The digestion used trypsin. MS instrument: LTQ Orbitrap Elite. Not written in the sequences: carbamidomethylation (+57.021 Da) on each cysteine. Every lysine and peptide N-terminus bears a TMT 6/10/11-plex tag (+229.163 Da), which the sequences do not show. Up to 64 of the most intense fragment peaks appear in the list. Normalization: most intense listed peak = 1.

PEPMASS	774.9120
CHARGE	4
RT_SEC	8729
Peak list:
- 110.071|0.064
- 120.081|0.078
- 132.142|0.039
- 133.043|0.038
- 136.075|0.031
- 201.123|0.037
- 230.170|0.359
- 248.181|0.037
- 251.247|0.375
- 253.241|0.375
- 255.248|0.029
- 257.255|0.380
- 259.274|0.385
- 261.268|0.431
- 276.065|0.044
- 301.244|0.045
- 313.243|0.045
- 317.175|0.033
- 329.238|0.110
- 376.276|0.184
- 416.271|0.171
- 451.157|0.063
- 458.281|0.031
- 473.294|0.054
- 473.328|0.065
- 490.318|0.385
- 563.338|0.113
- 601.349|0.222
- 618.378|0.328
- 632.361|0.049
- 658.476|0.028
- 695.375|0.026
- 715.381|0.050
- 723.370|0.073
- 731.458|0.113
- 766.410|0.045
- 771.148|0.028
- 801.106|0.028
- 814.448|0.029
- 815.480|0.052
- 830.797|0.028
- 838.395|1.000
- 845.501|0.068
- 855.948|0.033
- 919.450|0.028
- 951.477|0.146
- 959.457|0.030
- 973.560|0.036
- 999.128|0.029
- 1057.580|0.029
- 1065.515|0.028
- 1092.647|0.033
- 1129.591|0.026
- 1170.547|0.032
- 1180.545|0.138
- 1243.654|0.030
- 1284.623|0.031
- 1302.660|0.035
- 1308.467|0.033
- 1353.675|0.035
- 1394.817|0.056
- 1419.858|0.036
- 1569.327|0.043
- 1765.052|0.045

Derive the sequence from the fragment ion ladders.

The neutral mass calculated from the precursor m/z 774.9120 and charge 4+ is 3095.619 Da.

Take water plus a proton (19.018) as the start and read the y series from the C-terminus:
y1 376.276: +357.258 = K(+229.16)
y2 490.318: +114.042 = N
y3 618.378: +128.060 = Q
y4 731.458: +113.080 = L/I
y5 845.501: +114.043 = N
y6 973.560: +128.059 = Q
How far from the last y ion to MH+? 2123.07 = an open gap

Here is the b series, read from the N-terminus and starting from a proton (1.007):
b1 329.238: +328.231 = V with the terminal +229.16
b2 416.271: +87.033 = S
b3 563.338: +147.067 = F
b4 723.370: +160.032 = C(+57.02)
b5 838.395: +115.025 = D
b6 951.477: +113.082 = L/I
b7 1065.515: +114.038 = N
b8 1180.545: +115.030 = D

Given the precursor mass, the b ion at 1180.545 and the y ion at 973.560 break bonds that are 943.53 apart: an open gap

Partial sequence: VSFCDLND{943.53}QNLQNK. Mass does not tell L from I, so L stands for either.

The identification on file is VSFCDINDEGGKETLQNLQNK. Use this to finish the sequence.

The gap of 943.53 is EGGK[TMT6plex]ETL, calculated 943.518.
Total: 3095.617 Da calculated, 3095.619 Da from the precursor.

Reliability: secure
Peaks accounted for:
b5	838.395
y2	490.318
whole tag	230.170
y3	618.378
y3-NH3	601.349
y1	376.276
b2	416.271
b6	951.477
b8	1180.545
b3	563.338
y4	731.458
b1	329.238
immonium F	120.081
b4	723.370
y5	845.501
y2-NH3	473.294
a1	301.244
CD internal	276.065
immonium C(cam)	133.043
y6	973.560
b7	1065.515
a4	695.375